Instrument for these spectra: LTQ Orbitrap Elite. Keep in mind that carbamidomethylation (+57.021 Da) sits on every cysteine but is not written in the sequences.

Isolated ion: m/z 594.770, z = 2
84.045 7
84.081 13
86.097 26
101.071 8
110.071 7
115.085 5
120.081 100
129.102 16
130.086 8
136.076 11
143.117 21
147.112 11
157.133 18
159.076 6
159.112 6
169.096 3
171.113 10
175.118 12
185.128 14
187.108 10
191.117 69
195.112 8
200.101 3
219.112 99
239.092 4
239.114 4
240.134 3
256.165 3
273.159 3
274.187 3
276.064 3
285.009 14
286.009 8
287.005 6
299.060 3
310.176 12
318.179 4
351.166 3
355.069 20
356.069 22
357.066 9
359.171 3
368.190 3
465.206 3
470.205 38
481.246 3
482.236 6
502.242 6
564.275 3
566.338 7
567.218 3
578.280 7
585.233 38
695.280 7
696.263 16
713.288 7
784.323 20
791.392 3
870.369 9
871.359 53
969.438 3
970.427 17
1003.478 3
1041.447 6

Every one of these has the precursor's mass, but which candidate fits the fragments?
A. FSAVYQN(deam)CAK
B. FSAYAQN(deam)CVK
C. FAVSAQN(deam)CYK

C - FAVSAQN(deam)CYK.

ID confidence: very strong, 99%
Peak assignments:
Imm-Q-NH3 84.045
Imm-K-NH3 84.081
Imm-Q 101.071
Imm-F 120.081
y1-H2O 129.102
y1-NH3 130.086
Imm-Y 136.076
int AV-CO 143.117
y1 147.112
int SA 159.076
int VS-CO 159.112
int VS-H2O 169.096
int AV 171.113
int VS 187.108
a2 191.117
int AQ 200.101
b2 219.112
int N(deam)C 276.064
y2 310.176
b3 318.179
y3 470.205
y4-H2O 567.218
y4 585.233
y5-NH3 696.263
y5 713.288
y6 784.323
y7 871.359
y8 970.427